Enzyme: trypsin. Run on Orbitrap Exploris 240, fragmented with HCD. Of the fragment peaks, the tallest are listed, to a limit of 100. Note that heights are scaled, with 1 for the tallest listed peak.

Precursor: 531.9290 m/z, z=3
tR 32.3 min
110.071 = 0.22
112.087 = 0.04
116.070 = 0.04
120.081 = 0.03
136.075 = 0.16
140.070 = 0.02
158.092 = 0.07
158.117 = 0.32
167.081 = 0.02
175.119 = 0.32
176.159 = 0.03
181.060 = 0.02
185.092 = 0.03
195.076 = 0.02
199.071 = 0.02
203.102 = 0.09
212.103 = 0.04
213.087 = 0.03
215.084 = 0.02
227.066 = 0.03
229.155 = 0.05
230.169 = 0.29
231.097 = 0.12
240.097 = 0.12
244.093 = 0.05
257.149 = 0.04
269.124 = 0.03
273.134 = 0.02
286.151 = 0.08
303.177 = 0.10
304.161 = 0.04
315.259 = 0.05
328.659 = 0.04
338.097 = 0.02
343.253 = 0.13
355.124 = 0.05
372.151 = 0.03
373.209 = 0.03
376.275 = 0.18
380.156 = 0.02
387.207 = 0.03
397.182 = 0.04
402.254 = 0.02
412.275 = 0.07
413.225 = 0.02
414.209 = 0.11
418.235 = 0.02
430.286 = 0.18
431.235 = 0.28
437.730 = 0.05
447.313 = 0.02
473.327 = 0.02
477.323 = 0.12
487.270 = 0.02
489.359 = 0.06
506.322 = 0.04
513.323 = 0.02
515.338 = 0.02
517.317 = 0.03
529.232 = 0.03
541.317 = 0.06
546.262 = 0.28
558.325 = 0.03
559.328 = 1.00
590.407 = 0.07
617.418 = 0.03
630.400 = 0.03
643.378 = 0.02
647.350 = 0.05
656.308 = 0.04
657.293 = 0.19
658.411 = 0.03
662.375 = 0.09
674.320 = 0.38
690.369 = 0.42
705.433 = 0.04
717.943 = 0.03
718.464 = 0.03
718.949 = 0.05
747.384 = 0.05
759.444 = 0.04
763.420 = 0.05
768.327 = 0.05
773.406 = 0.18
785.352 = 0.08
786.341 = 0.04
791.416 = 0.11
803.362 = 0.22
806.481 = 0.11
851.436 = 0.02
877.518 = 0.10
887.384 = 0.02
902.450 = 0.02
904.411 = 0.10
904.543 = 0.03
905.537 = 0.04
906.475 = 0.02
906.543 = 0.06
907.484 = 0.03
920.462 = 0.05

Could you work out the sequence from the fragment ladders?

Charge 3+ and m/z 531.9290 put the neutral mass of the precursor at 1592.765 Da.

y series, read from the C-terminus, beginning at water plus a proton (19.018):
y1 175.119: +156.101 = R
y2 303.177: +128.058 = Q
y3 431.235: +128.058 = Q
y4 546.262: +115.027 = D
y5 674.320: +128.058 = Q
y6 803.362: +129.042 = E
y7 904.411: +101.049 = T
MH+ - last y ion: 689.36 = a stretch of undetermined residues

b-ion series, N-terminus onward, starting at 1.007 (a proton):
b1 343.253: +342.246 = L/I with the terminal +229.16
b2 430.286: +87.033 = S
b3 559.328: +129.042 = E
b4 690.369: +131.041 = M
b5 791.416: +101.047 = T
b6 920.462: +129.046 = E

This spectrum was matched to [TMT6plex]-LSEMTEQDQQR, which has a computed mass of 1592.767 Da. The masses do not tell L from I, so that choice is not read from the ladders.

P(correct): 0.99
Annotated peaks:
y1	175.119
y2	303.177
y3	431.235
y4	546.262
y5	674.320
y6	803.362
y7	904.411
b1	343.253
b2	430.286
b3	559.328
b4	690.369
b5	791.416
b6	920.462
y1-NH3	158.092
y2-NH3	286.151
y3-H2O	413.225
y3-NH3	414.209
y4-NH3	529.232
y5-H2O	656.308
y5-NH3	657.293
y5-H2O++	328.659
y6-H2O	785.352
y6-NH3	786.341
y7-NH3	887.384
b2-H2O	412.275
b3-H2O	541.317
b5-H2O	773.406
b6-H2O	902.450
a1	315.259
a4	662.375
a5	763.420
internal TE-CO	203.102
internal TE-H2O	213.087
internal TE	231.097
internal QD	244.093
internal QDQ	372.151
imm(R-NH3)	112.087
tag ion	230.169